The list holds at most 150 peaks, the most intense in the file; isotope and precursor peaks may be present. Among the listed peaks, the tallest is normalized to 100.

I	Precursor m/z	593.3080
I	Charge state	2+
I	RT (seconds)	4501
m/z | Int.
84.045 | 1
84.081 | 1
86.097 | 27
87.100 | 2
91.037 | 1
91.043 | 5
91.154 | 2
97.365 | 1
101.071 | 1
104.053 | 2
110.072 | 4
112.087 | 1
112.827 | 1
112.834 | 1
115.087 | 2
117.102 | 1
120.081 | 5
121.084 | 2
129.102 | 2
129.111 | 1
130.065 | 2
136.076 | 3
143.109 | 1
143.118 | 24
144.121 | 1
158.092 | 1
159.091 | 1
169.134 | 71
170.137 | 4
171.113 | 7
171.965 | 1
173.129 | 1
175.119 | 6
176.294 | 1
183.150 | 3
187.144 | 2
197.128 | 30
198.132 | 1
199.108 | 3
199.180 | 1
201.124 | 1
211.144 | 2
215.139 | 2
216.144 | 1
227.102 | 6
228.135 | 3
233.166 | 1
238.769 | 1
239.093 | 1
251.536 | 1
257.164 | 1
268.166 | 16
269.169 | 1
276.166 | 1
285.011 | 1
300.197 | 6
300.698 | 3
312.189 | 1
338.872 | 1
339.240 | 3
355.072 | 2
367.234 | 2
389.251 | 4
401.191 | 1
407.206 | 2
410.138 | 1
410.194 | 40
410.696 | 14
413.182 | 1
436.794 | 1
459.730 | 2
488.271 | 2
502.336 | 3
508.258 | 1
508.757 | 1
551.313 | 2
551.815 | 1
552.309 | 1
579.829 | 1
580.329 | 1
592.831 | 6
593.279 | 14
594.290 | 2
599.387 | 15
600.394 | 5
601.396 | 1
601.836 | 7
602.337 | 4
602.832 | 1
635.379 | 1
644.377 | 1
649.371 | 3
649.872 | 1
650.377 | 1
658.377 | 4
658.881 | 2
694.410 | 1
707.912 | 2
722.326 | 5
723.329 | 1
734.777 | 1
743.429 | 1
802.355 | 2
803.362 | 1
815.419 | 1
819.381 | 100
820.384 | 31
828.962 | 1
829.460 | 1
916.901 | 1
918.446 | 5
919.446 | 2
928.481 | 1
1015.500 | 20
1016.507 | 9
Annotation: 84.045 immonium E-H2O | 86.097 immonium L/I | 87.100 immonium L/I iso1 | 104.053 immonium M | 112.087 immonium R-NH3 | 143.118 a2 | 144.121 a2 iso1 | 158.092 y1-NH3 | 159.091 immonium W | 169.134 internal PV-CO | 170.137 internal PV-CO iso1 | 171.113 b2 | 175.119 y1 | 183.150 internal LP-CO | 197.128 internal PV | 198.132 internal PV iso1 | 199.108 internal PE-CO | 211.144 internal LP | 227.102 internal PE | 268.166 b3 | 269.169 b3 iso1 | 276.166 y2 | 339.240 a4 | 367.234 b4 | 401.191 y6-H2O²⁺ | 407.206 y3 | 410.194 y6²⁺ | 410.696 y6²⁺ iso1 | 413.182 internal PEW | 459.730 y7²⁺ | 508.258 y8²⁺ | 508.757 y8²⁺ iso1 | 722.326 y5 | 723.329 y5 iso1 | 802.355 y6-NH3 | 803.362 y6-NH3 iso1 | 819.381 y6 | 820.384 y6 iso1 | 918.446 y7 | 919.446 y7 iso1 | 1015.500 y8 | 1016.507 y8 iso1
Best candidate: GLPVPEWMTR [0.99]
Molecular formula: C54H84N14O14S
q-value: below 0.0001
Taxon: Paracoccus denitrificans
Precursor neutral mass: 1184.601 Da
Order not shown by the fragments: G1-L2, E6-W7

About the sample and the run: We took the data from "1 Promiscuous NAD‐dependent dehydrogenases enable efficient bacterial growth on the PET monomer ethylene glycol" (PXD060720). The specimen is from Paracoccus denitrificans SD1. Conditions of this sample: material: cells. The enzyme used for digestion was trypsin. Instrument: Orbitrap Exploris 480, HCD.